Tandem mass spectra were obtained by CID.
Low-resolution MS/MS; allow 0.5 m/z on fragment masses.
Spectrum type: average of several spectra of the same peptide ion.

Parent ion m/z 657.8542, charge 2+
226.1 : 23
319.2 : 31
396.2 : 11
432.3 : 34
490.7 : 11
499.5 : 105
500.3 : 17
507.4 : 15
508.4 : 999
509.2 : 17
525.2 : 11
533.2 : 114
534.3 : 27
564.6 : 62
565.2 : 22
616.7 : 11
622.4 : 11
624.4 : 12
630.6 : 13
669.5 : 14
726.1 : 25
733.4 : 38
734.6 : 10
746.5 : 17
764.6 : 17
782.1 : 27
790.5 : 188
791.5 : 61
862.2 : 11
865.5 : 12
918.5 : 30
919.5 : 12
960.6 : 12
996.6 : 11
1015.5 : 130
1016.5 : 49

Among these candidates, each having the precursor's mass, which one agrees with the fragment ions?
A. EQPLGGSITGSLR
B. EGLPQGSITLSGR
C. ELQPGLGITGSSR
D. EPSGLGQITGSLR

Final answer: B, EGLPQGSITLSGR.

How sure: 0.99
Fragment matches: 319.2 y(3); 432.3 y(4); 499.5 y(10)-H2O++; 508.4 y(10)++; 533.2 y(5); 534.3 y(5) iso1; 733.4 y(7); 734.6 y(7) iso1; 790.5 y(8); 791.5 y(8) iso1; 918.5 y(9); 919.5 y(9) iso1; 1015.5 y(10); 1016.5 y(10) iso1